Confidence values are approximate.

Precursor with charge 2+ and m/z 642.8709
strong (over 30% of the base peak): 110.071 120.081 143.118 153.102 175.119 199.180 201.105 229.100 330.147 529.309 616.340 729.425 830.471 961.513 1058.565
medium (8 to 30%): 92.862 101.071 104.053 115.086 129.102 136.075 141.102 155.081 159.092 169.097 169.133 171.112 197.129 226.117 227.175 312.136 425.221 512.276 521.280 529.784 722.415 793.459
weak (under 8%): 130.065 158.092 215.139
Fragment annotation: 175.119 y(1) +R, 529.309 y(5), 616.340 y(6) +S, 729.425 y(7) +L, 830.471 y(8) +T, 961.513 y(9) +M, 1058.565 y(10) +P, 529.784 y(10)^2, 227.175 b(2) +LL, 158.092 y(1)-NH3, 199.180 a(2), 141.102 internal PA-CO, 169.097 internal PA, 197.129 internal TL-H2O, 201.105 internal PM-CO, 215.139 internal TL, 229.100 internal PM, 312.136 internal PMT-H2O, 330.147 internal PMT, 104.053 M immonium
Plausible peptides:
#1 LLPMTLSPASVR (prob. 99%)
Calculated mass: 1283.7271 Da | Error: +0.1 ppm | Explained intensity: 62% | Bonds covered: 7 of 11 | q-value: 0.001

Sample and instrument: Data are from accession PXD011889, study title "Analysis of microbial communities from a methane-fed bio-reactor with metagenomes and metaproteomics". The sample: organism: bioreactor microbial community (Methylocystis, Pseudoxanthomonas, Meiothermus); treatment: methane with selenate as electron acceptor. Peptides were produced with trypsin as the protease. The spectra come from Q Exactive Plus, and fragmentation was by HCD.